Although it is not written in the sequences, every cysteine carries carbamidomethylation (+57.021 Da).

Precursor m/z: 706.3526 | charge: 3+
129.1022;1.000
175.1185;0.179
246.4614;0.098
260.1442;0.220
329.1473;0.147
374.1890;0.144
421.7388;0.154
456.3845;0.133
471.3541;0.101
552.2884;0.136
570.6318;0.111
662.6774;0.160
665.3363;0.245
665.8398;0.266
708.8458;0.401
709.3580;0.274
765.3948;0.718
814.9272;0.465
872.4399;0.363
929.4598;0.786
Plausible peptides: {"MKNDVISPEFDENGRPLR": 0.90}
Formula: C90H145N27O30S; Theoretical neutral mass: 2116.0371 Da; Explained intensity: 69%; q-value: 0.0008; Organism: Escherichia coli; Precursor neutral mass: 2116.036 Da; Residues whose order the peaks leave open: P8-E9, F10-L17
Matched peaks: y1 175.1185, b2 260.1442, internal NDV 329.1473, b3 374.1890, y9++ 552.2884, y17+++ 662.6774, y11++ 665.3363, y11++ isotope 665.8398, y12++ 708.8458, y13++ 765.3948, y14++ 814.9272, y15++ 872.4399, y16++ 929.4598

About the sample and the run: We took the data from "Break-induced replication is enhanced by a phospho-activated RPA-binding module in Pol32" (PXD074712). The study's record names Escherichia coli and Saccharomyces cerevisiae. Recorded for this sample: material: recombinant Trx-Pol32 RBM (aa 248-264) fusion protein expressed in E. coli; treatment: in vitro kinase reaction with TAP-tagged Cdc5. Cleaved with trypsin. Fragmentation was carried out by HCD, with Orbitrap Exploris 480 as the instrument.